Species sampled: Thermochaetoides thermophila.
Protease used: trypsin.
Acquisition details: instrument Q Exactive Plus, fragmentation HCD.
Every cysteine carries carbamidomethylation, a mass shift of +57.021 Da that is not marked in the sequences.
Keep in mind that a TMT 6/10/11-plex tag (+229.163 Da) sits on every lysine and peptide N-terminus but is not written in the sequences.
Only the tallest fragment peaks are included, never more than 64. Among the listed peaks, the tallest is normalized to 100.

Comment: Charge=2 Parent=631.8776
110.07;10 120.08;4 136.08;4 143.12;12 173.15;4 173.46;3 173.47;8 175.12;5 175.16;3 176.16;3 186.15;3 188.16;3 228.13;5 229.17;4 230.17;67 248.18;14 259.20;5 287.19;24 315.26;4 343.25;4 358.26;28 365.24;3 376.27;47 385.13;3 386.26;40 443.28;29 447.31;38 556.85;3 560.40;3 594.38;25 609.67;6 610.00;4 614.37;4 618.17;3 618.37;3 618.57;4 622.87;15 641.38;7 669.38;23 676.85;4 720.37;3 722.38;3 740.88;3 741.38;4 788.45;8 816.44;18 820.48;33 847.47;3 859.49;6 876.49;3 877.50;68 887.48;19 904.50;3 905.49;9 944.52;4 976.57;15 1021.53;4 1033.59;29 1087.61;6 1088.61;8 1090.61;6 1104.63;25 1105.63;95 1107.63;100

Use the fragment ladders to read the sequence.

The precursor's neutral mass is 1261.741 Da, given m/z 631.8776 and charge 2+.

Stepping through the y ions from the C-terminus, beginning from water plus a proton (19.018):
y1 376.27: +357.25 = K(+229.16)
y2 447.31: +71.04 = A
y3 594.38: +147.07 = F
y5 820.48: +226.10 = perhaps E + P (order unknown)
y6 877.50: +57.02 = G
y7 976.57: +99.07 = V
Whole peptide (MH+) minus the last y ion: 286.18 = G with the terminal +229.16

Start at 1.007 (a proton) and follow the b series from the N-terminus:
b1 287.19: +286.18 = G with the terminal +229.16
b2 386.26: +99.07 = V
b3 443.28: +57.02 = G
b5 669.38: +226.10 = perhaps E + P (order unknown)
b6 816.44: +147.06 = F
b7 887.48: +71.04 = A
Last b ion to whole peptide (MH+, less water): 357.26 = K(+229.16)

Partial sequence: GVG<gap 226.10>FAK.

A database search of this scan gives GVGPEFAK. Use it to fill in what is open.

- PE: calculated 226.095, observed 226.10
Its calculated mass is 1261.744 Da, and the precursor gives 1261.741.

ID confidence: very strong
Annotated peaks:
- y6, 877.50
- intact tag, 230.17
- y1, 376.27
- b2, 386.26
- y2, 447.31
- y5, 820.48
- b3, 443.28
- a2, 358.26
- y3, 594.38
- b1, 287.19
- b5, 669.38
- b7, 887.48
- b6, 816.44
- y7, 976.57
- p-H2O++, 622.87
- a6, 788.45
- a5, 641.38
- y6-H2O, 859.49
- a1, 259.20
- Imm-F, 120.08